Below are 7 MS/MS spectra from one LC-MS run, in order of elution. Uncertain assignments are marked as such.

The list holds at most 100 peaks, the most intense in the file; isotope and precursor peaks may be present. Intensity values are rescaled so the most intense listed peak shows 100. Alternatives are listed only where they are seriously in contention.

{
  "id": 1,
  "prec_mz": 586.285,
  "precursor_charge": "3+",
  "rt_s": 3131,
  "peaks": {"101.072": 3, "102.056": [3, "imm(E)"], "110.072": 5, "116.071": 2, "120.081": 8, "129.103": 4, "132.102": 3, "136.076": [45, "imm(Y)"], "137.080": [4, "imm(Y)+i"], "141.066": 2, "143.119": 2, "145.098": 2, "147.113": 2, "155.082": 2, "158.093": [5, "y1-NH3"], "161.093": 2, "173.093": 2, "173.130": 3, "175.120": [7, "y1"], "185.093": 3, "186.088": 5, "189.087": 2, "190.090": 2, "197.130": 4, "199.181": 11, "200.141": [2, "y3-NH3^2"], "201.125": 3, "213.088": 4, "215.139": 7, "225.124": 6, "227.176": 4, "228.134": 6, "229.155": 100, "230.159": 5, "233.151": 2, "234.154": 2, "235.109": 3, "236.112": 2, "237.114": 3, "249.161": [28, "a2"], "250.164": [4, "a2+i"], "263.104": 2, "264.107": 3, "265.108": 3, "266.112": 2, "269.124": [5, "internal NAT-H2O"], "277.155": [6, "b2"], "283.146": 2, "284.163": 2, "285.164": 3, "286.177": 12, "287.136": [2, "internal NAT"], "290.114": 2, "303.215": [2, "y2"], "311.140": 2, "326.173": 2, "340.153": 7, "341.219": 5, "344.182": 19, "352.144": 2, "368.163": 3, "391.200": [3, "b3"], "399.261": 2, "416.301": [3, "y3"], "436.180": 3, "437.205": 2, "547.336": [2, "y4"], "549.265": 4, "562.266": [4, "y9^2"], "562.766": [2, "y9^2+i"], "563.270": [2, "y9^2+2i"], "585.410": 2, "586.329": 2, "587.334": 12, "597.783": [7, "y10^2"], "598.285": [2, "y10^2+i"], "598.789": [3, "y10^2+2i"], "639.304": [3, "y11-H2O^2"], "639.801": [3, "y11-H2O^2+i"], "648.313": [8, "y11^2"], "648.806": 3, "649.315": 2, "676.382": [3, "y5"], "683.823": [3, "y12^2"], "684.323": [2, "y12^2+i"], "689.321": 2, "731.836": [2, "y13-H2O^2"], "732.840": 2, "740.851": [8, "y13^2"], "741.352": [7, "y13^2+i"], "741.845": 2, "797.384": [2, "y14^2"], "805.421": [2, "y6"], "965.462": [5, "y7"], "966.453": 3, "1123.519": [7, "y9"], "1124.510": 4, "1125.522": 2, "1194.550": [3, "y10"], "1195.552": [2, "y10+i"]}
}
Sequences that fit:
1) YLNATAGTC[Carbamidomethyl]EEMLKR	99%
Mods: carbamidomethylation on C9
Molecular formula: C73H121N21O25S2
Monoisotopic mass: 1755.8284 Da
Intensity explained: 38%
Backbone bonds with an ion: 13 of 14
Source protein: Ribulose bisphosphate carboxylase large chain (rbcL, P06292)

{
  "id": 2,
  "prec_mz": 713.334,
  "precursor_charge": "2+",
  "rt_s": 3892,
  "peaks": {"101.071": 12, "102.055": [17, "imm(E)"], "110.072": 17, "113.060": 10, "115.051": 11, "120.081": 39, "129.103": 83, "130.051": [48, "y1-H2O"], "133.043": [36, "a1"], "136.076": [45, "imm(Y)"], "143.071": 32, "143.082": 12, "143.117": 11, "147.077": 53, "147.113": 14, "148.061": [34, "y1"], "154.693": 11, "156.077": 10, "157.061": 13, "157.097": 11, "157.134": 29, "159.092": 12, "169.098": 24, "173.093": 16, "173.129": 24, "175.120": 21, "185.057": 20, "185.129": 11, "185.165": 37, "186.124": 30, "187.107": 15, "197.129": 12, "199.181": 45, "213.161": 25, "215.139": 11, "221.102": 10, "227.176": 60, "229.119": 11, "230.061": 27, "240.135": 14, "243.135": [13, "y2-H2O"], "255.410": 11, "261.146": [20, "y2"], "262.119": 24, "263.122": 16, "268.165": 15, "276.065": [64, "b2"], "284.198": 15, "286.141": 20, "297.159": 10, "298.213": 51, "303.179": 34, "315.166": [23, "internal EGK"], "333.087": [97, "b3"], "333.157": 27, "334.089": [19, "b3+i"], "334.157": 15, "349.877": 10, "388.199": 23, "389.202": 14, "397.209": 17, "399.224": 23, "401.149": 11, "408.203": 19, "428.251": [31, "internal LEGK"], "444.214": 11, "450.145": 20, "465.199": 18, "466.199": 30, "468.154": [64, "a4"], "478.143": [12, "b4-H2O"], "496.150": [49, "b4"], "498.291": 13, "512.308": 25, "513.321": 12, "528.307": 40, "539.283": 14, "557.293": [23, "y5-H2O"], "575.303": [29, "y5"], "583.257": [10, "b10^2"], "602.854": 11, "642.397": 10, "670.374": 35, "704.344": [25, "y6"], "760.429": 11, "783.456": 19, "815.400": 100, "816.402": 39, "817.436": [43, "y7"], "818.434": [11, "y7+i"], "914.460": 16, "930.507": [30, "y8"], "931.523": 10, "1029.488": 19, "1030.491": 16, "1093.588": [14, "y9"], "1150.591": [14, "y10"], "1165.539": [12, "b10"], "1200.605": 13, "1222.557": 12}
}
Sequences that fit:
1) C[Carbamidomethyl]DGYILEGKELE	99%
Mods: carbamidomethylation on C1
Molecular formula: C61H96N14O23S
Monoisotopic mass: 1424.6493 Da
Intensity explained: 32%
Backbone bonds with an ion: 8 of 11
Source protein: 40S ribosomal protein S8 (AXG93_4343s1180, A0A176VVF4)

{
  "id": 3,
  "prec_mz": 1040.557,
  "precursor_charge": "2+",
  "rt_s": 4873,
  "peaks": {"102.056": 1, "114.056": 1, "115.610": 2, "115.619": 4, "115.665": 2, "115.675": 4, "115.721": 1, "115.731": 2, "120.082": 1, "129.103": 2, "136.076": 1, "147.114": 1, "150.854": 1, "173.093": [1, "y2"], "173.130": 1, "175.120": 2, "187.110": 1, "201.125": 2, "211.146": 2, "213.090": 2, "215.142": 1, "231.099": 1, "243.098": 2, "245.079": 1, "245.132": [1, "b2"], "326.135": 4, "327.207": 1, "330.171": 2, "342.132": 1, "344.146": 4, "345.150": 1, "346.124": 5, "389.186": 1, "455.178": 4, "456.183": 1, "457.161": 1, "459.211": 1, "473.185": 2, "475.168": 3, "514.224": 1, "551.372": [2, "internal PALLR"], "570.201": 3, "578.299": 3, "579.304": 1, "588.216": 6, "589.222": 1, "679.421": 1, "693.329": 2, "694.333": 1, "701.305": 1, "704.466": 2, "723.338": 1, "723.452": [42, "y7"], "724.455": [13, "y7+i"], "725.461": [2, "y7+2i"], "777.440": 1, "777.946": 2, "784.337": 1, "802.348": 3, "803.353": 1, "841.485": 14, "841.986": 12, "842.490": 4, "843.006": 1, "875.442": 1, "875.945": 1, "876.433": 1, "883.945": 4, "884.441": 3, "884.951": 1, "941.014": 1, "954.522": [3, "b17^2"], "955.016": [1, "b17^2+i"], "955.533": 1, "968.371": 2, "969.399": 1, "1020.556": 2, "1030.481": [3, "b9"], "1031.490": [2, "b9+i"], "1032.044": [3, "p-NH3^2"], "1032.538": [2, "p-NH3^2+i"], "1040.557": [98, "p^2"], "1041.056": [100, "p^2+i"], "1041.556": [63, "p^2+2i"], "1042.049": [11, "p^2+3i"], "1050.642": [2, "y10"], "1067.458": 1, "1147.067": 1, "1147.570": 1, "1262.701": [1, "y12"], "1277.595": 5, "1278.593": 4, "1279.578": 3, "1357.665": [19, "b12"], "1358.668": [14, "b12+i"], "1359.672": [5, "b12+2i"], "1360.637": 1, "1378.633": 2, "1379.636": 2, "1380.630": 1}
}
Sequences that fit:
1) MIMATNRPDVLDPALLRPG	65%

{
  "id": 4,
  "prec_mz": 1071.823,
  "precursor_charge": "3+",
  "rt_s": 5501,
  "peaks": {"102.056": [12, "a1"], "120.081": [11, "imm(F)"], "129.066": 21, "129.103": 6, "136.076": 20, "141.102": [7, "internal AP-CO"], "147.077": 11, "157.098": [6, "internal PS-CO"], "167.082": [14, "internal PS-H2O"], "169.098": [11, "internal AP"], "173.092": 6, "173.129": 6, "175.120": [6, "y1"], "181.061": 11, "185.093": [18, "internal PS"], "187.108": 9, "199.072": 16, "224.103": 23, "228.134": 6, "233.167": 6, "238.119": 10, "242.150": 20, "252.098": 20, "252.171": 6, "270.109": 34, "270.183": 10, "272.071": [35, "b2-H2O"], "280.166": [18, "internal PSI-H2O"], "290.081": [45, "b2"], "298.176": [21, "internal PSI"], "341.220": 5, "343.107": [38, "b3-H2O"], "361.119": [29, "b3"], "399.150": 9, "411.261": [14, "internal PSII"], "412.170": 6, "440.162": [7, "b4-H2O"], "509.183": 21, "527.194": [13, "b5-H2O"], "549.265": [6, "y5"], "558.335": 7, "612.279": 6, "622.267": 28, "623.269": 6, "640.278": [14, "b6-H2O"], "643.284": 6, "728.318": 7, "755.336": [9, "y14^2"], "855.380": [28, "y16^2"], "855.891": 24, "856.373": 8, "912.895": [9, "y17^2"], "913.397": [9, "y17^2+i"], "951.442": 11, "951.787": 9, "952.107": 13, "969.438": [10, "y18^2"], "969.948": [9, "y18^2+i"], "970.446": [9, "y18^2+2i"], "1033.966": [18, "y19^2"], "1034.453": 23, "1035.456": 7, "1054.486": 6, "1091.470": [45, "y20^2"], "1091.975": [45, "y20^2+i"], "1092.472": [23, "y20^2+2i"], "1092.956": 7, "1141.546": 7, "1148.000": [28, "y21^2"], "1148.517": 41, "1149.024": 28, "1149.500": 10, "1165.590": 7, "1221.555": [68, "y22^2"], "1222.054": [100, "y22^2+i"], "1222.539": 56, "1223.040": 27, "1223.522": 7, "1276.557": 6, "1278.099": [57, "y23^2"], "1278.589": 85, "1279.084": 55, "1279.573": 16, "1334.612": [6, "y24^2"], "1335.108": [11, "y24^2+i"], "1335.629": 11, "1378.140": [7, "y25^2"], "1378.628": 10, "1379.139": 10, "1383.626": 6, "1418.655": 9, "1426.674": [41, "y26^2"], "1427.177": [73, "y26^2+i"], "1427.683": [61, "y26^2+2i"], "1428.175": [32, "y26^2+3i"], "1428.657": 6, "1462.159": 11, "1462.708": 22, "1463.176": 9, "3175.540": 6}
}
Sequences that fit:
1) EC[Carbamidomethyl]APSIIFIDEIDSLC[Carbamidomethyl]GTRGEGNESEASR at M+1	99%
Mods: carbamidomethylation on C2 and carbamidomethylation on C16
Molecular formula: C131H210N38O52S2
Monoisotopic mass: 3211.4398 Da
Intensity explained: 53%
Backbone bonds with an ion: 15 of 28
Source protein: Vesicle-fusing ATPase (AXG93_1847s1450, A0A176VH70)

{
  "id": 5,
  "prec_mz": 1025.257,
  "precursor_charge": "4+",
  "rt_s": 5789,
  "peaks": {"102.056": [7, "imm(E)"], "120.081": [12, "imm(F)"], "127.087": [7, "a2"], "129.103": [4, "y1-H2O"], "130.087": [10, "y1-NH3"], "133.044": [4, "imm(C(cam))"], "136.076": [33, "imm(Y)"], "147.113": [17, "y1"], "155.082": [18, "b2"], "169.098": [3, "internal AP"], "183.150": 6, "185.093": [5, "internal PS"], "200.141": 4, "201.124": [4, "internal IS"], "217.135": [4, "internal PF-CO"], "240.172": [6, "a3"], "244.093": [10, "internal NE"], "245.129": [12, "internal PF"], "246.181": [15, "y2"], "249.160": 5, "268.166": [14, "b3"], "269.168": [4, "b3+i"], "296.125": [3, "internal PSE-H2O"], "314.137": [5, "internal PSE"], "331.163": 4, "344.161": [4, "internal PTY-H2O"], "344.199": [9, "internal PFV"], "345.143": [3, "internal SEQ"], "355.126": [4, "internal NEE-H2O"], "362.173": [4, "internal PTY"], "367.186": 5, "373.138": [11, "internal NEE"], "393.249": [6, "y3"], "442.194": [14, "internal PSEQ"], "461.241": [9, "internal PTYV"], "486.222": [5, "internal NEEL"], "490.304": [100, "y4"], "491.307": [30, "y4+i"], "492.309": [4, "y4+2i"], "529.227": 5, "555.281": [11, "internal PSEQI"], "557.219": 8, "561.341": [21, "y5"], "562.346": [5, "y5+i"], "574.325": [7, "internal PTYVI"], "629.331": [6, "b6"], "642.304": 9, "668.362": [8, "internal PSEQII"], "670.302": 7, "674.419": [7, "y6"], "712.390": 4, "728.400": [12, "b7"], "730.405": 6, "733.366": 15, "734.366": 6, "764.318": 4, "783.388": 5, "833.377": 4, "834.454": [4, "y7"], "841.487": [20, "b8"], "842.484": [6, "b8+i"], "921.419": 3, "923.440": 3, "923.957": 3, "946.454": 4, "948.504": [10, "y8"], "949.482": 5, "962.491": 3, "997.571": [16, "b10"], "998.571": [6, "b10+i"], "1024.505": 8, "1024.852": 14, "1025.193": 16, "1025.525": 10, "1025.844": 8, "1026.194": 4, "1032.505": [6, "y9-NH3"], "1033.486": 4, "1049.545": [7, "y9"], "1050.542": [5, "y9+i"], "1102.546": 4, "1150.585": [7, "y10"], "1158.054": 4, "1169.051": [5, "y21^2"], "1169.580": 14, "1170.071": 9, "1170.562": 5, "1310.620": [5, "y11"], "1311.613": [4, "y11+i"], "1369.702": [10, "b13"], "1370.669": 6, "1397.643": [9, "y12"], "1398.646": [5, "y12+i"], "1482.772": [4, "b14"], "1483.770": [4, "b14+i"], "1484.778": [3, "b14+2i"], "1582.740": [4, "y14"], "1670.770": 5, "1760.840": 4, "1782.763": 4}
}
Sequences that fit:
1) GPIPTYVIGVNEELYDPSEQIISNASC[Carbamidomethyl]TTNC[Carbamidomethyl]LAPFVK at M+1	98%
Mods: carbamidomethylation on C27 and carbamidomethylation on C31
Molecular formula: C181H282N44O60S2
Monoisotopic mass: 4095.9809 Da
Intensity explained: 72%
Backbone bonds with an ion: 22 of 36
Source protein: Glyceraldehyde-3-phosphate dehydrogenase (AXG93_4577s1050, A0A176W4W7)

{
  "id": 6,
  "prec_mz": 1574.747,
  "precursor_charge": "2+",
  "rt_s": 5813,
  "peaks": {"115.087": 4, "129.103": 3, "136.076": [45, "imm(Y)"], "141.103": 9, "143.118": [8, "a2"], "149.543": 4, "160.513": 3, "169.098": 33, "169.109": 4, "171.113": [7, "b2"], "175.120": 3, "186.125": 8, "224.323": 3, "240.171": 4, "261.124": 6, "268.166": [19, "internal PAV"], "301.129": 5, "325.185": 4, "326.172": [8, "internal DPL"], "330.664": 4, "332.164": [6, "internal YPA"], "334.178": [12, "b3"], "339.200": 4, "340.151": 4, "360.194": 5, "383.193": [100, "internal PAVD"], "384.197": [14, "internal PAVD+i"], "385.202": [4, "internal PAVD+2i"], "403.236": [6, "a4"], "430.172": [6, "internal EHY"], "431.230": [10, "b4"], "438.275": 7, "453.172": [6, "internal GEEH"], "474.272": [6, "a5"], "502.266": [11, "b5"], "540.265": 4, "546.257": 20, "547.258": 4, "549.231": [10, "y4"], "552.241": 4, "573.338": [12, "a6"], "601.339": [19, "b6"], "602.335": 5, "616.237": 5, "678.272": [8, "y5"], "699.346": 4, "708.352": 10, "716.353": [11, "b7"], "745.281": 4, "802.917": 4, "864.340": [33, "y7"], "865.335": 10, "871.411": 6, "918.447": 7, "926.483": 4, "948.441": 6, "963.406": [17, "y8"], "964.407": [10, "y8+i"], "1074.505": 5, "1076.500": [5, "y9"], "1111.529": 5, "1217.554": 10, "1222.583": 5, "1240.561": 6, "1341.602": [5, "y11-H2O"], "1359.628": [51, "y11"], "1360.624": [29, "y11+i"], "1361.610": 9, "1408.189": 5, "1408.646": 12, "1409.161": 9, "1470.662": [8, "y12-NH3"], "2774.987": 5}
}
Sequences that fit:
1) GIYPAVDPLDSTSTMLQPWIVGEEHYET	90%
Mods: none
Molecular formula: C142H210N32O47S
Monoisotopic mass: 3147.4747 Da
Intensity explained: 63%
Backbone bonds with an ion: 12 of 27
Source protein: ATP synthase subunit beta, chloroplastic (atpB, P06284)

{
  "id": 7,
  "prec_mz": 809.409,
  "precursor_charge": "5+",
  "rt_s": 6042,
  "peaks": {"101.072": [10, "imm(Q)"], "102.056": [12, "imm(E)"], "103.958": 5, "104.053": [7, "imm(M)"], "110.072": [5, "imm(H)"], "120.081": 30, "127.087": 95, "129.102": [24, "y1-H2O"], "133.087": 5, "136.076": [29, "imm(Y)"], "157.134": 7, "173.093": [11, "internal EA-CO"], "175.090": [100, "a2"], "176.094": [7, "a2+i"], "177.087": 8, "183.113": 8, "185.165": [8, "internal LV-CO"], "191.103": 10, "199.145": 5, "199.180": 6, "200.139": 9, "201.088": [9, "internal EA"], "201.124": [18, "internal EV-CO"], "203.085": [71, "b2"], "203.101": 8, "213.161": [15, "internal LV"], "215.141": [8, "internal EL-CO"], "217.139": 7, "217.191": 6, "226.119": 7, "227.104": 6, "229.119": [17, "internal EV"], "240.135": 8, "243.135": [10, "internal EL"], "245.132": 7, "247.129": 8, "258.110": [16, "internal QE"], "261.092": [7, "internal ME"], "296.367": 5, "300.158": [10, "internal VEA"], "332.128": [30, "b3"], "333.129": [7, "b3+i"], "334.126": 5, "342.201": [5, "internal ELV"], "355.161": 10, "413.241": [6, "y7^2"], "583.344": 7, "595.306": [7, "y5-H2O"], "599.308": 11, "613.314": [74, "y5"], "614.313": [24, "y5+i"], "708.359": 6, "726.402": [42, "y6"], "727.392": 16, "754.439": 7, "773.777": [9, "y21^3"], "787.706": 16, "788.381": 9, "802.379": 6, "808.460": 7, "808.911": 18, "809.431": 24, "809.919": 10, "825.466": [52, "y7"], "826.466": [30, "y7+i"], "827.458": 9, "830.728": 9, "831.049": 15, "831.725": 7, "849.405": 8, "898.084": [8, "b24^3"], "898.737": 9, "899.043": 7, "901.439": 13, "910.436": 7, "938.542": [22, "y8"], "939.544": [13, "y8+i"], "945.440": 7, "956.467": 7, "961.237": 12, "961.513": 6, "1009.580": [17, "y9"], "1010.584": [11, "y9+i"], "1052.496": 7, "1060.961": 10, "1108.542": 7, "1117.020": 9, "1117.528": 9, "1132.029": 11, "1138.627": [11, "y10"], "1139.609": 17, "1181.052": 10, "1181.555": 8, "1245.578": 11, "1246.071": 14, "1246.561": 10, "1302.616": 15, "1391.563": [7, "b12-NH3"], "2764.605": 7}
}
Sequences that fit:
1) AMEVDEKPTEDYSDIGGLDKQIQELVEAIVLPMTHK at M+1	90%
Mods: none
Molecular formula: C176H285N43O61S2
Monoisotopic mass: 4040.9963 Da
Intensity explained: 54%
Backbone bonds with an ion: 10 of 35
Source protein: AAA+ ATPase domain-containing protein (AXG93_862s1010, A0A176WJA4)

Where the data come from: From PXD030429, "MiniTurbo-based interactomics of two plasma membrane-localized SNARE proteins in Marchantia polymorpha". Species of origin: Marchantia polymorpha. Proteolysis: trypsin. The fragmentation method was HCD, and the measurements were made on Q Exactive.